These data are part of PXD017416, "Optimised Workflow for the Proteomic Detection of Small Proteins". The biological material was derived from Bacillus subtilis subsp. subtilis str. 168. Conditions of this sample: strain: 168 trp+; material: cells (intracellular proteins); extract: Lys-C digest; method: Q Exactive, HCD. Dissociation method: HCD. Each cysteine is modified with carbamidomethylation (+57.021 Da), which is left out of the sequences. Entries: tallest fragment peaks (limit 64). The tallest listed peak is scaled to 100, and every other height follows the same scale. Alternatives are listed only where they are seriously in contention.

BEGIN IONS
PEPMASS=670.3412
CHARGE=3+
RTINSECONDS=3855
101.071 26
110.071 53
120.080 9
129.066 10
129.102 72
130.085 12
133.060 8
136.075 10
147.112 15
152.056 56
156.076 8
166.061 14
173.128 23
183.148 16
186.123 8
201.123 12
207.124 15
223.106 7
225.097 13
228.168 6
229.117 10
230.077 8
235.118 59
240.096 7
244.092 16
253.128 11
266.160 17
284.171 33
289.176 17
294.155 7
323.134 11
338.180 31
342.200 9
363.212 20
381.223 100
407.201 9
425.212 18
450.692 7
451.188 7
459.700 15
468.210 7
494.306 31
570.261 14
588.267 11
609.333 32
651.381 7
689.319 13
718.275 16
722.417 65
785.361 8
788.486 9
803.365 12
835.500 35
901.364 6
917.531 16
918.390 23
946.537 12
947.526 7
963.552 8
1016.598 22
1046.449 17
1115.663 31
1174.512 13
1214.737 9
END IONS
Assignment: TVHSYTNDQQILDLPHK (confidence 0.99)
Calculated mass: 2008.0014 Da | Bond coverage: 14 of 16 | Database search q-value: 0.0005 | Precursor neutral mass: 2008.002 Da | Cleavage: one end was not made by the enzyme | Order not shown by the fragments: T1-V2, Y5-T6
Peak identities: {"101.071": "Q immonium", "110.071": "H immonium", "129.102": "y1-H2O", "130.085": "y1-NH3", "136.075": "Y immonium", "147.112": "y1", "173.128": "a2", "201.123": "b2", "207.124": "int. PH-CO", "225.097": "int. HS", "229.117": "int. LD", "230.077": "int. ND", "235.118": "int. PH", "244.092": "int. DQ", "266.160": "y2-H2O", "284.171": "y2", "338.180": "b3", "342.200": "int. ILD", "363.212": "y3-H2O", "381.223": "y3", "407.201": "b4-H2O", "425.212": "b4", "450.692": "b8-H2O(2+)", "451.188": "b8-NH3(2+)", "459.700": "b8(2+)", "494.306": "y4", "570.261": "b5-H2O", "609.333": "y5", "689.319": "b6", "722.417": "y6", "785.361": "b7-H2O", "803.365": "b7", "835.500": "y7", "901.364": "b8-NH3", "918.390": "b8", "946.537": "y8-NH3", "963.552": "y8", "1046.449": "b9", "1174.512": "b10"}